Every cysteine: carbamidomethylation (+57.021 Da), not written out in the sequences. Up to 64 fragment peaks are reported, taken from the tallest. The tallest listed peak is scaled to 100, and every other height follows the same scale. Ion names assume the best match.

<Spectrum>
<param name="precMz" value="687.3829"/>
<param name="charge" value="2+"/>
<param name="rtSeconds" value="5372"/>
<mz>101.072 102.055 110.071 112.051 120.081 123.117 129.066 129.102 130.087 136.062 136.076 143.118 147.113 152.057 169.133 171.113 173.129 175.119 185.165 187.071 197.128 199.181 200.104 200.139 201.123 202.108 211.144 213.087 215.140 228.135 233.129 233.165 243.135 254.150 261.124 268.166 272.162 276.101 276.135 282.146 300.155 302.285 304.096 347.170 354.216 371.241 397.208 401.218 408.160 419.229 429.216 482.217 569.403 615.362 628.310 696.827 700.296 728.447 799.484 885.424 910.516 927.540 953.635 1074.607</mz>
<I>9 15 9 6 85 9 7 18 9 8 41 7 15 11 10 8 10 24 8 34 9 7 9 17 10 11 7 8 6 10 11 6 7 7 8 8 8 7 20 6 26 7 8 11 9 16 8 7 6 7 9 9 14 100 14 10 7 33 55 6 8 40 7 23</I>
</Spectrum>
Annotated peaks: 615.362 -> y5, 120.081 -> Imm-F, 799.484 -> y7, 927.540 -> y8, 187.071 -> b2, 728.447 -> y6, 300.155 -> b3, 175.119 -> y1, 1074.607 -> y9, 276.135 -> int(FQ), 371.241 -> y3, 102.055 -> a1, 628.310 -> b6-18, 347.170 -> int(FQA), 169.133 -> int(PV-28), 429.216 -> b4-18, 197.128 -> int(PV), 354.216 -> y3-17, 200.104 -> int(QA), 101.072 -> Imm-Q, 171.113 -> int(GL), 272.162 -> a3, 910.516 -> y8-17, 143.118 -> int(GL-28), 211.144 -> int(LP), 282.146 -> b3-18
Assignment: EGLFQALPFPVR - 99%
Mods: none
Calculated mass: 1372.7503 Da
Matched intensity: 61%
Bonds covered: 8 of 11
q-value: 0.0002
Order not fixed by the main ion series: E1-G2, P8-F9, P10-V11

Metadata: Species of origin: Ectocarpus siliculosus. Proteins were subjected to digestion with trypsin. Instrument: Q Exactive HF-X; fragmentation: HCD.